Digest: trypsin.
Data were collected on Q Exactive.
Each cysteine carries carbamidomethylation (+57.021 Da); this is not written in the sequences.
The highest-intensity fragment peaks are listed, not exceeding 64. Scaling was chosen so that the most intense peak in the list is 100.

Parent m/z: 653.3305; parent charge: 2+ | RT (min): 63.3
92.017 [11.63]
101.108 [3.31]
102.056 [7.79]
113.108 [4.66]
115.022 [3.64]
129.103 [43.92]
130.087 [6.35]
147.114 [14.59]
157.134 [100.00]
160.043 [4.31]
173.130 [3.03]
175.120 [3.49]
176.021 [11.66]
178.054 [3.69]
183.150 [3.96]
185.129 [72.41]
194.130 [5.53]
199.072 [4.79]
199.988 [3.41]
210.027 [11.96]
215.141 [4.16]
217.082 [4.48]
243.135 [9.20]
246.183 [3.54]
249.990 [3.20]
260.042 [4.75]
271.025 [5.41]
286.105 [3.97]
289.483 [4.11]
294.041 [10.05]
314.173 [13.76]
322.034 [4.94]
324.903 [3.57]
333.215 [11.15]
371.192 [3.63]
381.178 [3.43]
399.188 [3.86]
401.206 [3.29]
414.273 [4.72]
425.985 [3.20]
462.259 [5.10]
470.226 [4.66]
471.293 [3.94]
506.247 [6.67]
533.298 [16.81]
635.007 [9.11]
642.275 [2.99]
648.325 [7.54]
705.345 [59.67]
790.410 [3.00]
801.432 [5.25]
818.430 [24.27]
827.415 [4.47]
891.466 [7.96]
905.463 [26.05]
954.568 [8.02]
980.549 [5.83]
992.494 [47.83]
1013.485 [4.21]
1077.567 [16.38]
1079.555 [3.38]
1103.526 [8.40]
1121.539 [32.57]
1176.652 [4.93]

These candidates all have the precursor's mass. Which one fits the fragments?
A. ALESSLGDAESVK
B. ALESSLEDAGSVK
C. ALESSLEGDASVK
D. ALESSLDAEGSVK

It's A: ALESSLGDAESVK.

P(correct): 99%
Fragment assignments: 101.108 -> imm K | 102.056 -> imm E | 129.103 -> y1-H2O | 130.087 -> y1-NH3 | 147.114 -> y1 | 157.134 -> a2 | 185.129 -> b2 | 199.072 -> internal ES-H2O | 215.141 -> internal LE-CO | 217.082 -> internal ES | 243.135 -> internal LE | 246.183 -> y2 | 314.173 -> b3 | 333.215 -> y3 | 401.206 -> b4 | 462.259 -> y4 | 470.226 -> b5-H2O | 533.298 -> y5 | 648.325 -> y6 | 705.345 -> y7 | 818.430 -> y8 | 905.463 -> y9 | 992.494 -> y10 | 1103.526 -> y11-H2O | 1121.539 -> y11